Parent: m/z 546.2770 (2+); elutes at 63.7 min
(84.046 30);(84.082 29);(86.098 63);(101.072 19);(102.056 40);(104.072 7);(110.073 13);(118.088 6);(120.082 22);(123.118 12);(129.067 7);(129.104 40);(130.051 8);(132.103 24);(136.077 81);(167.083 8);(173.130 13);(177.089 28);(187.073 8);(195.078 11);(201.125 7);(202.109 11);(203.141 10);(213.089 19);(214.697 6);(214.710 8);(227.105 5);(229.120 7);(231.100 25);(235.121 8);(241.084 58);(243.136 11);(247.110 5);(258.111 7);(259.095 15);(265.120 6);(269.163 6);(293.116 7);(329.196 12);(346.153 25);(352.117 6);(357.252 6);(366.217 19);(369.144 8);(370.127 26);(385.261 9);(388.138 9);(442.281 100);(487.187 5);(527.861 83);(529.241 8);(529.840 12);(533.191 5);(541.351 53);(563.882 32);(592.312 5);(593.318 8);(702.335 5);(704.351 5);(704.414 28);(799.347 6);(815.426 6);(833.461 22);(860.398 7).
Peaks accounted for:
132.103	y1
385.261	y3
442.281	y4
541.351	y5
704.414	y6
833.461	y7
259.095	b2
388.138	b3
241.084	b2-H2O
370.127	b3-H2O
533.191	b4-H2O
102.056	a1
231.100	a2
265.120	internal EY-CO
293.116	internal EY
84.046	immonium E-H2O
86.098	immonium L/I
136.077	immonium Y
Peptide: EEEYVGPRL, confident
Modifications: none
Molecular formula: C48H74N12O17
Monoisotopic mass: 1090.5295 Da
Precursor error: +9.1 ppm
Intensity explained: 50%
Cleavages seen: 6 of 8
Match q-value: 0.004
Taxon: Homo sapiens
Observed mass: 1090.539 Da

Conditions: Sample organism: Homo sapiens. Experimental condition: strain: HAP1; material: cultured cells; extract: HLA class I immunopeptides (W6/32 immunoprecipitation). No protease step here; the peptides were measured undigested. The spectra come from Q Exactive HF, and fragmentation was by HCD.